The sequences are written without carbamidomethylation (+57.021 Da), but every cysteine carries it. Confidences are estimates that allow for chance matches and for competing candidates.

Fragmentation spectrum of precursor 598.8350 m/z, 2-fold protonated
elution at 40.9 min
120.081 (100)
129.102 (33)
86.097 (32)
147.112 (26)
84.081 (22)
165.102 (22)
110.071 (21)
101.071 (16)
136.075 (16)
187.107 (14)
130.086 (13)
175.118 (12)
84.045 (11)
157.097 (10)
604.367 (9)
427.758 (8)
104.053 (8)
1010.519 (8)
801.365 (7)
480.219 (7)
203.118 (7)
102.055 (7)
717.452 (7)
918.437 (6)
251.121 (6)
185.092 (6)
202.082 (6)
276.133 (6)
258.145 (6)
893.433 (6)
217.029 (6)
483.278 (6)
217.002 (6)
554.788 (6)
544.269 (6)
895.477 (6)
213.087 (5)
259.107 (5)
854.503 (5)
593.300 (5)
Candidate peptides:
1) DVQHIVVSTAK [0.90]
Elemental formula: C52H89N15O17; Error: -0.5 ppm; Bonds covered: 4 of 10; Measured neutral mass: 1195.655 Da
Annotated peaks:
| m/z | ion |
|---|---|
| 84.045 | immonium Q-NH3 |
| 84.081 | immonium K-NH3 |
| 86.097 | immonium L/I |
| 101.071 | immonium Q |
| 110.071 | immonium H |
| 129.102 | y1-H2O |
| 130.086 | y1-NH3 |
| 147.112 | y1 |
| 187.107 | a2 |
| 427.758 | y8++ |
| 480.219 | b4 |
| 483.278 | y9-NH3++ |
| 593.300 | b5 |
| 604.367 | y6 |
| 717.452 | y7 |
| 854.503 | y8 |

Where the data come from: Protease for the digest: trypsin. Which instrument and fragmentation? Q Exactive HF-X and HCD.